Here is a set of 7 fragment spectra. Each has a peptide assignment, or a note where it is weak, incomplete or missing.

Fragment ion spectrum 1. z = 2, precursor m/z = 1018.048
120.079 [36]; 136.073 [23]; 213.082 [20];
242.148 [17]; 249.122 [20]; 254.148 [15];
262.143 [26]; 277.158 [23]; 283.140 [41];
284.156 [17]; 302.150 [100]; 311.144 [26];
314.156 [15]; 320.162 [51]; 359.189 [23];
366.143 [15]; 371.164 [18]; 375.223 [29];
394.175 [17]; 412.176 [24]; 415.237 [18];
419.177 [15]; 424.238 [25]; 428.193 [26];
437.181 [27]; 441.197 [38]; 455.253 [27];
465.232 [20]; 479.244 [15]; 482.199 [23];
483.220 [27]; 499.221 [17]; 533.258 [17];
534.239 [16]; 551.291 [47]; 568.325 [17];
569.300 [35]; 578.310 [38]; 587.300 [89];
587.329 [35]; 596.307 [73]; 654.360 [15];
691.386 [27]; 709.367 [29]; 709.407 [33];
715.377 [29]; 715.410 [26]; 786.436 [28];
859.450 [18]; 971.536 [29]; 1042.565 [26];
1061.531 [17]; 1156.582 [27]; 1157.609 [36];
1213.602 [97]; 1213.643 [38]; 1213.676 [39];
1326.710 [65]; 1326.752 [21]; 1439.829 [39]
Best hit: ATFYLLIGNANAAKPDLDK - 0.99
Explained intensity: 46% | Observed mass: 2034.081 Da
Ion assignments:
mz,ion
120.079,immonium F
136.073,immonium Y
249.122,int. TF
262.143,y2
302.150,b3-H2O
320.162,b3
375.223,y3
441.197,int. PDLD
483.220,b4
569.300,y5-H2O
587.300,y5
596.307,b5
691.386,b6-H2O
715.410,y6
786.436,y7
1042.565,y10
1156.582,y11
1213.602,y12
1326.710,y13

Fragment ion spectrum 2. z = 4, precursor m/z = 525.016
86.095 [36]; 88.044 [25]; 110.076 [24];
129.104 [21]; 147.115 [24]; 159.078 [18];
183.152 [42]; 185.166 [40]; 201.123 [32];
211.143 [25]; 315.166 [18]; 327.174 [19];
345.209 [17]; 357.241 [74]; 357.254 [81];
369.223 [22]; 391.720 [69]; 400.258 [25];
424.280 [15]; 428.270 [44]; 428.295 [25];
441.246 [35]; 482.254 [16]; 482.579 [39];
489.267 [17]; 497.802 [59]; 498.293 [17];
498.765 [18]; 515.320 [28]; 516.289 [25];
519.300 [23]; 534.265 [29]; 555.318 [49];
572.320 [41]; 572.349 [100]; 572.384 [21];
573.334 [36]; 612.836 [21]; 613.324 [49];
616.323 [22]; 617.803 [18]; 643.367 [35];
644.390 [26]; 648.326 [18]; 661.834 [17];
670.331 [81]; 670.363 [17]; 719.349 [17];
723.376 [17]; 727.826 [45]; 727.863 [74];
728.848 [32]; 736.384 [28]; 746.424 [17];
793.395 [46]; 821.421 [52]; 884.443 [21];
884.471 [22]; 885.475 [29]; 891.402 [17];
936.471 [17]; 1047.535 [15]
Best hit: RRKPEDVLDDDDAGSAPLK - 0.99
Explained intensity: 41% | Observed mass: 2096.035 Da
Ion assignments:
mz,ion
86.095,immonium L/I
129.104,y1-H2O
147.115,y1
357.254,y3
391.720,b6 2+
424.280,b3-NH3
428.295,y4
441.246,b7 2+
497.802,b8 2+
498.293,y5-NH3
515.320,y5
555.318,b9 2+
572.349,y6
612.836,b10 2+
643.367,y7
661.834,b11-NH3 2+
670.331,b11 2+
719.349,b12-NH3 2+
727.863,b12 2+
884.443,y17-NH3 2+

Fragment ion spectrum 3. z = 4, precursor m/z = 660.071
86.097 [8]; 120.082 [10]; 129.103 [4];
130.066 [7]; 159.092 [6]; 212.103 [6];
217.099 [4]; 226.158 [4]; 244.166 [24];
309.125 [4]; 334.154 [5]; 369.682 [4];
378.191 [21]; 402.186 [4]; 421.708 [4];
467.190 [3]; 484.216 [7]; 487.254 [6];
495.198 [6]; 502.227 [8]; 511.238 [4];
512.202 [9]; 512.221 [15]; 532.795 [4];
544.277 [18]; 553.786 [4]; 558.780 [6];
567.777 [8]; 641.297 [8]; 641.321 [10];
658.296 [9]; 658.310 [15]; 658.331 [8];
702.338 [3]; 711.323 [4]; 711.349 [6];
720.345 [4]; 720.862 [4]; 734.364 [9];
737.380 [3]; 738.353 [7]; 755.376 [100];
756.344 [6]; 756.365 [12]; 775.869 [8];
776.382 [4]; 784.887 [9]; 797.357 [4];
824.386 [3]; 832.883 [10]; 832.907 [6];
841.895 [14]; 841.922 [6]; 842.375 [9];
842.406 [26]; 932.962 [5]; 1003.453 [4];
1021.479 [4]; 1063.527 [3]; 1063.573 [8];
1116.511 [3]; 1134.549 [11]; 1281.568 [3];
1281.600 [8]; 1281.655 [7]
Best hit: FNGGGHINHSIFWTNLSPNGGGEPK - 0.99
Explained intensity: 69% | Observed mass: 2636.255 Da
Ion assignments:
mz,ion
86.097,immonium L/I
120.082,immonium F
129.103,y1-H2O
159.092,immonium W
212.103,int. PN
226.158,y2-H2O
244.166,y2
369.682,y8-NH3 2+
378.191,y8 2+
421.708,y9 2+
487.254,y5
502.227,b10-H2O 2+
511.238,b10 2+
544.277,y6
558.780,b11-H2O 2+
567.777,b11 2+
641.297,y7-NH3
641.321,b12 2+
658.310,y7
734.364,b13 2+
738.353,y8-NH3
755.376,y8
775.869,b14-H2O 2+
784.887,b14 2+
797.357,b8
824.386,y9-H2O
832.883,b15-H2O 2+
841.895,b15 2+
842.406,y9
932.962,b17-H2O 2+
1003.453,b10-H2O
1021.479,b10
1134.549,b11
1281.600,b12

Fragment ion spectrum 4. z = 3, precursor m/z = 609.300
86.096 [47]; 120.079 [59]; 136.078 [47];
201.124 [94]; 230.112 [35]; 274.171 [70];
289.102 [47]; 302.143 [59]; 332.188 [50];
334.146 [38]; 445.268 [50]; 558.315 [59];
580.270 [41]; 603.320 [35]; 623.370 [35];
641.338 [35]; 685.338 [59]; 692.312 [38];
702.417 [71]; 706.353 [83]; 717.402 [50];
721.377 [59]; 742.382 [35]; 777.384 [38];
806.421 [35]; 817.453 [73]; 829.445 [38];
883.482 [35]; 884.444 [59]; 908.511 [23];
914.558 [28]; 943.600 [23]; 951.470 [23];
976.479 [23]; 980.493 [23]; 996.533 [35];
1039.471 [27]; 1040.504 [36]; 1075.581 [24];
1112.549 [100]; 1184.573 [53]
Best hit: GAGSAAAAGAAALDEPAAAGQK - 0.60
Observed mass: 1824.878 Da
Ion assignments:
mz,ion
86.096,immonium L/I
332.188,y3
685.338,b10
706.353,y16 2+
777.384,y18 2+
1184.573,b15

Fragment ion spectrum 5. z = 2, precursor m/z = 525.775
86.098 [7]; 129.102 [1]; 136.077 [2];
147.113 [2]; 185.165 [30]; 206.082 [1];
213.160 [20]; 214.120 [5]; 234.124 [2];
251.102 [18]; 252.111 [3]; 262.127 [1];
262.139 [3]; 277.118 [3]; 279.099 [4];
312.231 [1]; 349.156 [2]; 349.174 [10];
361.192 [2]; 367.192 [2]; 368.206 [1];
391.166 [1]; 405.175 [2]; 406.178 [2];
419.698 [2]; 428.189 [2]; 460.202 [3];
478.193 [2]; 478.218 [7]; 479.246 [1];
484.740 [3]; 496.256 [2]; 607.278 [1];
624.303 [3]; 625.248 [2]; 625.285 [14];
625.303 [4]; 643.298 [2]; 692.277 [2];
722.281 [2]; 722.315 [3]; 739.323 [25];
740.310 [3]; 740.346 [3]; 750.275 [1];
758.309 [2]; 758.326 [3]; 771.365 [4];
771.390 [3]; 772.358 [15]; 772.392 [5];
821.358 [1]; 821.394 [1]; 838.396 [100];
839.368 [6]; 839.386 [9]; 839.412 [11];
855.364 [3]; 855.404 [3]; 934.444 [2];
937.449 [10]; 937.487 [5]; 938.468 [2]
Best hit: LVVNFESDK - 0.99
Explained intensity: 64% | Observed mass: 1049.535 Da
Ion assignments:
mz,ion
86.098,immonium L/I
129.102,y1-H2O
147.113,y1
185.165,a2
213.160,b2
214.120,int. VN
262.139,y2
277.118,int. FE
312.231,b3
349.174,y3
419.698,y7 2+
460.202,y4-H2O
478.193,int. NFES
478.218,y4
607.278,y5-H2O
625.285,y5
739.323,y6
771.390,b7-H2O
772.392,b7-NH3
821.358,y7-NH3
838.396,y7
937.449,y8

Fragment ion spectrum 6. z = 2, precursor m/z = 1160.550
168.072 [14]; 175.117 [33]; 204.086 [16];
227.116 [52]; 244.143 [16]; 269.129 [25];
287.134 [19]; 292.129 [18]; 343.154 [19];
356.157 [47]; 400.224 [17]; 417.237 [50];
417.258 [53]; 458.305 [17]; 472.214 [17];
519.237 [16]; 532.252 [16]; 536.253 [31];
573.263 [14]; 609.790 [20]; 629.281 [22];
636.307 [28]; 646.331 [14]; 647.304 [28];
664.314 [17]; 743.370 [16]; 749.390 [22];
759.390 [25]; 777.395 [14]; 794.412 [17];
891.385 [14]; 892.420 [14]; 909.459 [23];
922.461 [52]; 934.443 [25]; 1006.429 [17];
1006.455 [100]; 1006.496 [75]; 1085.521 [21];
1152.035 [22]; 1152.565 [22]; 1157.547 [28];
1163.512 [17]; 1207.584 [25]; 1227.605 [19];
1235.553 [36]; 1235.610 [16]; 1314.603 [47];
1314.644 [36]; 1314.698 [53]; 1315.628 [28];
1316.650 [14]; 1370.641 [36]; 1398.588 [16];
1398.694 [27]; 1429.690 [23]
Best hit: SREYQLNDSAAYYLNDLER - 0.99
Explained intensity: 46% | Observed mass: 2319.085 Da
Ion assignments:
mz,ion
175.117,y1
227.116,b2-NH3
244.143,b2
287.134,y2-NH3
292.129,int. YQ
356.157,b3-NH3
400.224,y3-NH3
417.237,y3
536.253,b4
629.281,y5-NH3
636.307,a5
664.314,b5
749.390,a6
759.390,y6
777.395,b6
922.461,y7
1006.455,b8
1085.521,y8
1152.035,prec-NH3 2+
1227.605,y10
1235.553,b11
1314.644,y11

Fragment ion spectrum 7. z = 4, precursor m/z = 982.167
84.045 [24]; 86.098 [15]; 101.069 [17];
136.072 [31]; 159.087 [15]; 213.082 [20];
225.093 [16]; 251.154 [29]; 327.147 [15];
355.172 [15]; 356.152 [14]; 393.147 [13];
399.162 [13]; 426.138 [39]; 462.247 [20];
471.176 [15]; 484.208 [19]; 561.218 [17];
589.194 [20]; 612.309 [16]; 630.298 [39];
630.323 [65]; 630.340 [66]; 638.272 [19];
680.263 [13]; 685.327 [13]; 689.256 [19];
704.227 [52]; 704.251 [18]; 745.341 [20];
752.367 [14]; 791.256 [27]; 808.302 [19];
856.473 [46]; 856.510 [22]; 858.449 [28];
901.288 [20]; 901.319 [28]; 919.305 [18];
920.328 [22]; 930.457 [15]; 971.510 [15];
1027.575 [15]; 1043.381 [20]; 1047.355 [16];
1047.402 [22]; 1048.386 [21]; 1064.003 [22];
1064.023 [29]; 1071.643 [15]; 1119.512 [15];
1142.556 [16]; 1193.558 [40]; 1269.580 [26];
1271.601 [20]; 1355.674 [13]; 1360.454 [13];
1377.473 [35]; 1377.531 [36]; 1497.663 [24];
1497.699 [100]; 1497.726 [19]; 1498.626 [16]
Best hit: [Acetyl]-MDHYDSQQTNDYMQPEEDWDRDLLLDPAWEK - 0.90
Explained intensity: 32% | Observed mass: 3924.639 Da
Ion assignments:
mz,ion
84.045,immonium E-H2O
86.098,immonium L/I
101.069,immonium Q
426.138,b3
612.309,y5-H2O
630.323,y5
689.256,b11 2+
704.227,b5
745.341,y6
752.367,y18 3+
791.256,b6
858.449,y7
901.319,b7-H2O
971.510,y8
1047.402,b8
1064.003,y17 2+
1119.512,y18-NH3 2+
1193.558,y19 2+
1360.454,b11-NH3

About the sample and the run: Sample organism: Homo sapiens. Proteins were digested with trypsin. Data acquired on TripleTOF 5600.